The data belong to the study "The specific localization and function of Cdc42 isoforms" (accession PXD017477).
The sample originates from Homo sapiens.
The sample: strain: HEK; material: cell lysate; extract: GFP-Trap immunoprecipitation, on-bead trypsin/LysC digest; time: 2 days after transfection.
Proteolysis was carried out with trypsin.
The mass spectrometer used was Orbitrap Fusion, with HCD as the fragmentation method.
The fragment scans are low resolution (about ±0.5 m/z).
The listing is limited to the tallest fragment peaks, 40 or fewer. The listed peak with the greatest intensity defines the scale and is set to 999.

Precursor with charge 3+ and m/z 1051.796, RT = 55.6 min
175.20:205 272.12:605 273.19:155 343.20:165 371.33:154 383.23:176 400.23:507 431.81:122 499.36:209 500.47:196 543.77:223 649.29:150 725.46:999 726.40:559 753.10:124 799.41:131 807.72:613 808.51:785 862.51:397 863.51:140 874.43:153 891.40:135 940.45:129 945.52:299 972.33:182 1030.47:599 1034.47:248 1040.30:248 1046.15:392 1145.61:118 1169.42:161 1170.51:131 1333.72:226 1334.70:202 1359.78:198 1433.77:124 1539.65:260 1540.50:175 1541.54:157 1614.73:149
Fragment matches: 175.20 y1 +R, 400.23 y3 +PQ, 499.36 y4 +V, 725.46 y6 +PE, 862.51 y7 +H, 431.81 y7^2, 543.77 y9^2 +SH, 1614.73 y13, 807.72 y13^2, 272.12 b3 +TGL, 371.33 b4 +V, 649.29 b6 +YD, 891.40 b8 +QN, 1539.65 b13, 1034.47 b17^2, 383.23 y3-17, 343.20 a4, 874.43 b8-17 or y21^3, 1046.15 p-18^3, 726.40 y6 iso1, 1540.50 b13 iso1
Assignment: TGLVYDQNM[+15.9949]M[+15.9949]NHCNLWDSHHPEVPQR, 90%